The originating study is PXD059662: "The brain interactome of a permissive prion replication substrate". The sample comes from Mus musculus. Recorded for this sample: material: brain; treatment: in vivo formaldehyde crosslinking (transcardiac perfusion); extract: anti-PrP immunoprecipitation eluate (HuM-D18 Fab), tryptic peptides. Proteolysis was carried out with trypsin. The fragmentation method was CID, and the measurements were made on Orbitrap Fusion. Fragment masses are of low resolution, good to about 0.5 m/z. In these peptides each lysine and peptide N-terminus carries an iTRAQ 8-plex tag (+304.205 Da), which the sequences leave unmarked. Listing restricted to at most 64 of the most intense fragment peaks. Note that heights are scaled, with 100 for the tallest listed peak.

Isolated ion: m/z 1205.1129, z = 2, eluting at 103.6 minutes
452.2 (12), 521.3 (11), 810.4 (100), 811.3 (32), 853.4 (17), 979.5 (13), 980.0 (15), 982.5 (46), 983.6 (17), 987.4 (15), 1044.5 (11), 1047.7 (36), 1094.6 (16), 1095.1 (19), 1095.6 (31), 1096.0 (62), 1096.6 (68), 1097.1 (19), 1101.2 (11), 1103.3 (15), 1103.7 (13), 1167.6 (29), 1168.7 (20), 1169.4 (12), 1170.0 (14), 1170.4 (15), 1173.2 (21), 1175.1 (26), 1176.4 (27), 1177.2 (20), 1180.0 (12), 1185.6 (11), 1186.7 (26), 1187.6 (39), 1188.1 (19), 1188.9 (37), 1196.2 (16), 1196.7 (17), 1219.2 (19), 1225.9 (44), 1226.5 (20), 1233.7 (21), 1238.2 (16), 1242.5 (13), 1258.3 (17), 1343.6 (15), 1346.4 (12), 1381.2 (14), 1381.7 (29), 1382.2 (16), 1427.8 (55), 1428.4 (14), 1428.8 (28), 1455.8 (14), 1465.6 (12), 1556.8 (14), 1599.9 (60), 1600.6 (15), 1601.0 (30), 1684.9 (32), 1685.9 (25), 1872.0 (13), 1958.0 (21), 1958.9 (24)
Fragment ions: 810.4 y8, 1427.8 y11 +GQK, 1556.8 y12 +E, 1684.9 y14 +GA, 1958.0 y16 +SW, 853.4 b5, 982.5 b6 +E, 1167.6 b8 +GQ, 1599.9 b9 +K, 521.3 b2-H2O, 452.2 y4 or b1, 979.5 y16++ or b13++, 1196.2 precursor-H2O++, 811.3 y8 iso1, 983.6 b6 iso1, 1168.7 b8 iso1, 1685.9 y14 iso1, 1958.9 y16 iso1
Candidates:
#1 FSWGAEGQKPGFGYGGR (very likely, 90%)
Modified residues: only the fixed ones | Elemental formula: C97[13C]14H161N29[15N]2O29 | Theoretical neutral mass: 2408.2487 Da | Stretches of unproven order: S2-W3, G4-A5, G7-Q8, P10-R17